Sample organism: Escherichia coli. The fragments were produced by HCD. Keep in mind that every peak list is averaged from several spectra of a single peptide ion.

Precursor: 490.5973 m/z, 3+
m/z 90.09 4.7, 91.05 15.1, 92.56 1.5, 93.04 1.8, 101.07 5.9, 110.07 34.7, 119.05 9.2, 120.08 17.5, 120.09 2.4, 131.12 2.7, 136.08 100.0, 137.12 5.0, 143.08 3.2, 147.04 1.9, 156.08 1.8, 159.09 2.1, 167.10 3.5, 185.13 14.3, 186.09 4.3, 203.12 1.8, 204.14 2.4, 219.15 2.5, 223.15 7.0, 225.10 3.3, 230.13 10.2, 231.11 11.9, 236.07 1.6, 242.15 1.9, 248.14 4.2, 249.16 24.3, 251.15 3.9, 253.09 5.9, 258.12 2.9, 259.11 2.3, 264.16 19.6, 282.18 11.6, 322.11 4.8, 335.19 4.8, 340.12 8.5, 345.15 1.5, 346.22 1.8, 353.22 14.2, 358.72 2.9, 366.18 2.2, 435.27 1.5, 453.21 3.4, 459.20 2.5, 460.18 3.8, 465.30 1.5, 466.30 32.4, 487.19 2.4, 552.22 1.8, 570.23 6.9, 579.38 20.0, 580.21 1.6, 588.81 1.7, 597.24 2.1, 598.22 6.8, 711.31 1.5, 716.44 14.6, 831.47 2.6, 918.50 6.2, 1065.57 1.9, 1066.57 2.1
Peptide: YIQFSDHIIAPR(+10.01), probability 99%
Molecular formula: C62[13C]6H102N14[15N]4O18
Monoisotopic mass: 1468.7702 Da
Backbone bonds with an ion: 9 of 11
Residues the ladder does not order: Y1-Q3
Peak annotations: 185.13 y1, 282.18 y2, 353.22 y3, 466.30 y4, 579.38 y5, 716.44 y6, 358.72 y6^2, 831.47 y7, 918.50 y8, 1065.57 y9, 588.81 y10-NH3^2, 249.16 a2, 223.15 internal HI-CO, 225.10 internal DH-CO, 242.15 internal IQ, 251.15 internal HI, 253.09 internal DH, 322.11 internal SDH-H2O, 340.12 internal SDH, 366.18 internal DHI, 435.27 internal HIIA, 453.21 internal SDHI, 487.19 internal FSDH, 101.07 immonium Q, 110.07 immonium H, 120.08 immonium F, 136.08 immonium Y, 1066.57 y9 iso1